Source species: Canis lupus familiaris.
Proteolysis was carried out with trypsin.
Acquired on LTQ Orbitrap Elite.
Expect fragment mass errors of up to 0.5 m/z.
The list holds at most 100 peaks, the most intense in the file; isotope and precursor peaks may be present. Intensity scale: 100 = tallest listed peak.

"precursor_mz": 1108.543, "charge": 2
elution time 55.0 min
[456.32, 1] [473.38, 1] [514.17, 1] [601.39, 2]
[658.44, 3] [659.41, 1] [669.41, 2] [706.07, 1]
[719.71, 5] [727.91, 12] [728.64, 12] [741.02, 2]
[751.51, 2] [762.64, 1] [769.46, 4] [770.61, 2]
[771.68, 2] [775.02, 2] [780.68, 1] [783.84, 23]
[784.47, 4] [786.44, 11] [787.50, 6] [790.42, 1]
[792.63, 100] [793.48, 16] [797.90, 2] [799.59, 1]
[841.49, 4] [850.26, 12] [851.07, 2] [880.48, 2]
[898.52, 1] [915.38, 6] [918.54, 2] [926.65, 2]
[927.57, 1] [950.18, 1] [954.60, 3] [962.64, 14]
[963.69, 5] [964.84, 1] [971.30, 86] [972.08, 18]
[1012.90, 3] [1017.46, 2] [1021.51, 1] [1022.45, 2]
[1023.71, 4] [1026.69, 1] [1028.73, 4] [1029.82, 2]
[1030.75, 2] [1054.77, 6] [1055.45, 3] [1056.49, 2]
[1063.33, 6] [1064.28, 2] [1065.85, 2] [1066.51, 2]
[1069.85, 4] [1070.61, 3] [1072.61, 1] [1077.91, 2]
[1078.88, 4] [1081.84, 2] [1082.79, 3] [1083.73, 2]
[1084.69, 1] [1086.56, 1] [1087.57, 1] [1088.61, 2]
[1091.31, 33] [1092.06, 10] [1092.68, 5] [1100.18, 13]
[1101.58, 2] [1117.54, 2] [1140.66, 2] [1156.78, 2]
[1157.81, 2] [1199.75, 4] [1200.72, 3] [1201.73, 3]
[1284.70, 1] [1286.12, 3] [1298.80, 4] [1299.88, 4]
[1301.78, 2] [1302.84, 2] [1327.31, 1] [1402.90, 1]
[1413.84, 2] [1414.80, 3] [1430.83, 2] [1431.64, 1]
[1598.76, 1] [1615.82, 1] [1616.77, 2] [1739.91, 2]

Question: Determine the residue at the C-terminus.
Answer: Arginine (R).

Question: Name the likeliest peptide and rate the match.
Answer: C[Carbamidomethyl]DLEDERVVGKEQGQNLAR
Confidence: confident

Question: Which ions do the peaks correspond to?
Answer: 658.44 is y6 | 659.41 is y6 iso1 | 727.91 is y13++ | 769.46 is y7-NH3 | 770.61 is y7-NH3 iso1 | 783.84 is y14-H2O++ or y14-NH3++ | 786.44 is y7 | 787.50 is y7 iso1 | 792.63 is y14++ | 850.26 is y15++ | 915.38 is y8 | 971.30 is y17++ | 1017.46 is b8 | 1028.73 is y18++ | 1199.75 is y11 | 1200.72 is y11 iso1 | 1298.80 is y12 | 1299.88 is y12 iso1 | 1301.78 is b11 | 1302.84 is b11 iso1 | 1430.83 is b12 | 1431.64 is b12 iso1